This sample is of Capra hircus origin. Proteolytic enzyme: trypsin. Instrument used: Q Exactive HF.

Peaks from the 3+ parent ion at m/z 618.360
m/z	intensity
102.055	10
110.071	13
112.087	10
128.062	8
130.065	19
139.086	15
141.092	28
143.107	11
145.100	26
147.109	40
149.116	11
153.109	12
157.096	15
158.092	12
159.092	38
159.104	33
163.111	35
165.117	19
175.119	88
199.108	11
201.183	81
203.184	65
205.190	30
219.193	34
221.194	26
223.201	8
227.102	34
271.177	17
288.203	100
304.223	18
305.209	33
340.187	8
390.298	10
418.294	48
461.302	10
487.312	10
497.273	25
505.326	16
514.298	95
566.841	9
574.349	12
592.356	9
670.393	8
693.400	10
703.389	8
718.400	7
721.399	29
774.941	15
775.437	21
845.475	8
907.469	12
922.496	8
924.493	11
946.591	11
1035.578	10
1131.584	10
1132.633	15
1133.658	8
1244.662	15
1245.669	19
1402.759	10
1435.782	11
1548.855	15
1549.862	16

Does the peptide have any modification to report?
Yes, the peptide bears an iTRAQ 8-plex tag on the N-terminus and an iTRAQ 8-plex tag on K6.

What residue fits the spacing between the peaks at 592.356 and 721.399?
Observed 129.043, residue mass 129.043, matched to glutamate (E).

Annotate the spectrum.
175.119 = y1; 288.203 = y2; 514.298 = y4; 946.591 = y5; 566.841 = y6^2+; 1435.782 = y9; 718.400 = y9^2+; 418.294 = b1; 505.326 = b2; 592.356 = b3; 721.399 = b4; 907.469 = b5; 670.393 = b6^2+; 158.092 = y1-17; 271.177 = y2-17; 497.273 = y4-17; 487.312 = b2-18; 574.349 = b3-18; 703.389 = b4-18; 1548.855 = b8-17; 774.941 = b8-17^2+; 390.298 = a1; 199.108 = internal PE-28; 227.102 = internal PE; 340.187 = internal PEI; 845.475 = internal EWK[iTRAQ8plex]P; 102.055 = imm. E; 112.087 = imm. R-17; 159.092 = imm. W; 305.209 = tag ion; 775.437 = b8-17^2+ iso1; 1549.862 = b8-17 iso1

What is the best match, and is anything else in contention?
[iTRAQ8plex]-LSSEWK[iTRAQ8plex]PEIR
Confidence: 0.99

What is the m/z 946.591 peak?
The signal at m/z 946.591 is annotated y5: the last 5 residues (KPEIR), charge 1+.

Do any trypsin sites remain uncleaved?
There are none.

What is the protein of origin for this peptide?
Neural cell adhesion molecule 1 (NCAM1, A0A452EEF8), residues 537 to 546; it is shared, with other genes numbering 5.

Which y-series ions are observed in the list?
y1, y2, y4, y5, y6 and y9.